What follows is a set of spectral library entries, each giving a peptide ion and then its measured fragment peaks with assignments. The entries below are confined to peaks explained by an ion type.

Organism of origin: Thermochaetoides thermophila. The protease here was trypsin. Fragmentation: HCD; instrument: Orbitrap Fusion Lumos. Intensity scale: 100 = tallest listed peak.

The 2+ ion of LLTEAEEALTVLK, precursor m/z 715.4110
199.180: 86 [a2]
201.087: 6 [internal EA]
203.102: 21 [internal TE-CO]
213.087: 6 [internal TE-H2O]
215.139: 8 [internal LT]
227.175: 49 [b2]
231.097: 29 [internal TE]
260.197: 15 [y2]
302.135: 13 [internal TEA]
310.212: 8 [b3-H2O]
328.223: 14 [b3]
330.129: 8 [internal EAE]
359.266: 8 [y3]
439.255: 6 [b4-H2O]
460.313: 23 [y4]
573.397: 10 [y5]
593.321: 7 [y11-H2O++]
644.434: 23 [y6]
649.863: 9 [y12-H2O++]
706.405: 15 [p-H2O++]
773.476: 26 [y7]
902.518: 49 [y8]
973.555: 79 [y9]
1084.582: 6 [y10-H2O]
1102.597: 38 [y10]
1185.633: 6 [y11-H2O]
1203.645: 100 [y11]
1316.728: 9 [y12]
Match confidence: 99%

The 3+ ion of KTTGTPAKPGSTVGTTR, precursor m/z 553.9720
230.149: 20 [b2]
297.191: 18 [internal PAK]
434.235: 19 [y4]
438.232: 59 [y9++]
489.264: 10 [b5]
502.279: 14 [y10++]
533.299: 12 [y5]
547.971: 18 [p-H2O+++]
548.302: 22 [p-NH3+++]
586.323: 20 [b6]
634.349: 15 [y6]
657.358: 12 [b7]
715.882: 41 [y15++]
757.402: 18 [y16-H2O++]
766.407: 38 [y16++]
778.406: 21 [y8]
785.449: 17 [b8]
875.457: 100 [y9]
Match confidence: 99%